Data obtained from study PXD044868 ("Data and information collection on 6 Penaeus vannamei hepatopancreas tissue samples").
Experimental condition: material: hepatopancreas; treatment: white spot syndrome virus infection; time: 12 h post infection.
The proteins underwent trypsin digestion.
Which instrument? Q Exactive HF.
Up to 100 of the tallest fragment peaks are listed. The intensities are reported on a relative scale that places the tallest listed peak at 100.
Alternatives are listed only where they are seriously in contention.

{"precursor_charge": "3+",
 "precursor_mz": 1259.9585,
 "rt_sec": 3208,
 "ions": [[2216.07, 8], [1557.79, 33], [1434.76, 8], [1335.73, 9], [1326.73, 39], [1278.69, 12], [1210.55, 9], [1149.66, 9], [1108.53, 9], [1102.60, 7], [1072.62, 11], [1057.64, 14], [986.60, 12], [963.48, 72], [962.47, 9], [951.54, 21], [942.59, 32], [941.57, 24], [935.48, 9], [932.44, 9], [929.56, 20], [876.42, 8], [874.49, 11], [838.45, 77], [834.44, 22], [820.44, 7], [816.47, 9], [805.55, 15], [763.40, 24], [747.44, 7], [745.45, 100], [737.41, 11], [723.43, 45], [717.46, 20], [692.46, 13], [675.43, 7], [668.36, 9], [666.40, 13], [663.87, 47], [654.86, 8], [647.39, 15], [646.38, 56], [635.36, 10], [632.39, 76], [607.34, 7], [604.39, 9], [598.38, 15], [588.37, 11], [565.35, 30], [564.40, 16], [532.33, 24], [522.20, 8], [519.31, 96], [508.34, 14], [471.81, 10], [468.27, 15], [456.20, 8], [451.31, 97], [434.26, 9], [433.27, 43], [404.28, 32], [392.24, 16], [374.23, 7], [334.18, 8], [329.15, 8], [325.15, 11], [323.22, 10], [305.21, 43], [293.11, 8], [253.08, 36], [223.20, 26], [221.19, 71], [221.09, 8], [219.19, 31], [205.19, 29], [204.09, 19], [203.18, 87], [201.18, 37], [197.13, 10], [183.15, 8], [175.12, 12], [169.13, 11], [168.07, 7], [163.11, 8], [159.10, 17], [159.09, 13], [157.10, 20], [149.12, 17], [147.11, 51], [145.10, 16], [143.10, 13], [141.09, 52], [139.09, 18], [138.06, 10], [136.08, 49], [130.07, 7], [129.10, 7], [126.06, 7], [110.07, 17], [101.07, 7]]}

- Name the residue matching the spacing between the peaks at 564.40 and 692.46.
  The residue matching the gap of 128.06 is glutamine (Q), residue mass 128.06.

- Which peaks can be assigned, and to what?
  y1 451.31; y2 564.40; y3 692.46; y4 805.55; y5 942.59; y5^2+ 471.81; b1 404.28; b2 519.31; b3 632.39; b5 816.47; b6 929.56; b7 986.60; b8 1149.66; b9 1278.69; b10 1335.73; b11 1434.76; y3-NH3 675.43; y9-NH3^2+ 654.86; a3 604.39; internal IGY 334.18; Imm-Q 101.07; Imm-H 110.07; Imm-Y 136.08

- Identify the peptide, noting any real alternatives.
  (+304.21)-VDIPSIGYEGVEYDVDYSFPGDNHLQIK(+304.21)
Reliability: 0.90

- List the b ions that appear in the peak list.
  b1, b2, b3, b5, b6, b7, b8, b9, b10 and b11.

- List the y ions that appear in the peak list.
  y1, y2, y3, y4 and y5.